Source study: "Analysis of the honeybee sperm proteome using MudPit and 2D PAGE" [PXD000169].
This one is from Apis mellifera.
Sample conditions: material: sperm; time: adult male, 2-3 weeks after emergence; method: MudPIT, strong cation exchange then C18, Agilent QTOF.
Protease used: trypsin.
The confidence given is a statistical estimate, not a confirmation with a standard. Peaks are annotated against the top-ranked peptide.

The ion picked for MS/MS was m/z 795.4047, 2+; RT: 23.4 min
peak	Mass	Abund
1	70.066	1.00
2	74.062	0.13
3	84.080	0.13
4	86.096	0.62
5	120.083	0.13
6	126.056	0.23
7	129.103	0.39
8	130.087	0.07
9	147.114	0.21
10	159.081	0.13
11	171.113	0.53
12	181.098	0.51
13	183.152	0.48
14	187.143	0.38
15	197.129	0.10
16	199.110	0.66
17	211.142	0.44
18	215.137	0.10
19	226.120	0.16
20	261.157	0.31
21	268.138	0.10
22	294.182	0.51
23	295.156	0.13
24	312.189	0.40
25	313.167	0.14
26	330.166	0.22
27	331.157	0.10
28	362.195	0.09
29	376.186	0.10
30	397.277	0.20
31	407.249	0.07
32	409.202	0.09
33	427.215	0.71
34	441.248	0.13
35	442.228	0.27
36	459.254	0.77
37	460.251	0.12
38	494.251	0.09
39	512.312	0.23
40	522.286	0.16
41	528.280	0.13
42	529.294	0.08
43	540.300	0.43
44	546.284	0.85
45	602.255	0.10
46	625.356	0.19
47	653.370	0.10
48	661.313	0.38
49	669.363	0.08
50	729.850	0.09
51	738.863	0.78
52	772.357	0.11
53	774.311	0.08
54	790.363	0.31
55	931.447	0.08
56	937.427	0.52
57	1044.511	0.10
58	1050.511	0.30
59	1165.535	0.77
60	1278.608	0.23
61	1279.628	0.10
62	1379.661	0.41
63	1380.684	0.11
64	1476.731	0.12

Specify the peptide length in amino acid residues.
A total of 14 residues.

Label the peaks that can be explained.
147.114 = y1, 261.157 = y2, 362.195 = y3, 459.254 = y4, 546.284 = y5, 661.313 = y6, 790.363 = y7, 937.427 = y8, 1050.511 = y9, 1165.535 = y10, 1278.608 = y11, 1379.661 = y12, 1476.731 = y13, 738.863 = y13^2+, 211.142 = b2, 312.189 = b3, 540.300 = b5, 653.370 = b6, 1044.511 = b9, 129.103 = y1-H2O, 130.087 = y1-NH3, 441.248 = y4-H2O, 442.228 = y4-NH3, 528.280 = y5-H2O, 772.357 = y7-H2O, 729.850 = y13-H2O^2+, 294.182 = b3-H2O, 522.286 = b5-H2O, 183.152 = a2, 512.312 = a5, 171.113 = internal PT-CO, 181.098 = internal PT-H2O, 187.143 = internal TI-CO, 197.129 = internal TI-H2O, 199.110 = internal PT, 215.137 = internal TI, 330.166 = internal TID, 376.186 = internal DLF, 427.215 = internal PTID, 70.066 = imm P, 74.062 = imm T, 84.080 = imm K-NH3, 86.096 = imm L/I, 120.083 = imm F, 460.251 = y4 isotope, 1279.628 = y11 isotope, 1380.684 = y12 isotope

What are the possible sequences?
IPTIDLFEDSPTNK (0.99)